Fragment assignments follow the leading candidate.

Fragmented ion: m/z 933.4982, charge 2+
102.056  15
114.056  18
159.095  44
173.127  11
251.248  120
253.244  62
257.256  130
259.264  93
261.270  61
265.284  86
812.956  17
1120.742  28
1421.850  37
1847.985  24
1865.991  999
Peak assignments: 1120.742 is y7 | 1421.850 is y9 | 114.056 is b1 | 1865.991 is prec | 102.056 is immonium E
Best candidate: [Acetyl]-AESDWDTVTVLRK[TMTpro]
Chance of being right: 90%
Modified residues: acetylation on the N-terminus and a TMTpro tag on K13
Molecular formula: C76[13C]7H133N19[15N]2O27
Mass error: -2.0 ppm
Matched intensity: 63%
Backbone bonds with an ion: 3 of 12
Protein: Endothelial differentiation-related factor 1 (Edf1, A0A3L7HDD8)
Residues: 2-14
Protein's organism: Cricetulus griseus

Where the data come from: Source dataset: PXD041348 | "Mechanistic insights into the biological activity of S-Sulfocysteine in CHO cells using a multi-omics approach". Taxonomy: Cricetulus griseus. Recorded for this sample: run type: fraction series; strain: CHO-K1 GS; material: cells; extract: tryptic peptides, high pH reversed-phase fraction; fraction: fraction 2. Proteolysis was carried out with trypsin. Spectra were acquired on timsTOF Pro.